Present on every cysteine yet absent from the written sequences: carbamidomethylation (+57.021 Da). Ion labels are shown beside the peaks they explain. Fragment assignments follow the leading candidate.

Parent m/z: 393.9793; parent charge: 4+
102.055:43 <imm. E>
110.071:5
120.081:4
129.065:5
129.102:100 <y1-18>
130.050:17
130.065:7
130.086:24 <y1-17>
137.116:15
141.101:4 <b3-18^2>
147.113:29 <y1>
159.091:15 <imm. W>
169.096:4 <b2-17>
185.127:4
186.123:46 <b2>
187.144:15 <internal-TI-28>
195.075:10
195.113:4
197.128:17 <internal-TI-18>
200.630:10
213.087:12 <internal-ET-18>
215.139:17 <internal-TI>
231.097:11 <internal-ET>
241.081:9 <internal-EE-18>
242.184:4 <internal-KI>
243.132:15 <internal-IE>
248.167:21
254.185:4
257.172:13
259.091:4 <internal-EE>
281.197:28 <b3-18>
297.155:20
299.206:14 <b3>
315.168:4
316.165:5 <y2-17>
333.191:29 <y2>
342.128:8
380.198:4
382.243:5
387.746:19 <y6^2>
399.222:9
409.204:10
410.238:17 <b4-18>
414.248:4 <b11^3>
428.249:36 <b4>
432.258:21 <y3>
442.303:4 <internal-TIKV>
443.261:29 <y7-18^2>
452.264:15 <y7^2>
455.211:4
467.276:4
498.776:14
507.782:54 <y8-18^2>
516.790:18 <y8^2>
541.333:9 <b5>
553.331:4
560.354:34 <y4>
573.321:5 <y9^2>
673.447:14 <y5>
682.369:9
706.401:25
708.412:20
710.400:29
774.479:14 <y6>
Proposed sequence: GKIELEETIKVWK
How sure: secure, 99%
Modifications: none | Chemical formula: C73H121N17O21 | Calculated mass: 1571.8923 Da | Protein match: NADH dehydrogenase [ubiquinone] 1 alpha subcomplex subunit 6 (NDUFA6, P56556) | Position in protein: 86-98 | Species: Homo sapiens | Precursor neutral mass: 1571.888 Da | Residues whose order the peaks leave open: G1-K2

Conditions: Biological source: Homo sapiens. The sample: extract: whole proteome; method: triplex SILAC (light/medium/heavy), basic reversed-phase fractionation, Q Exactive; silac mix: light lenalidomide 1 uM, medium lenalidomide 10 uM, heavy DMSO; fraction: 11. Enzymatic digestion was performed using trypsin. Fragmentation | HCD.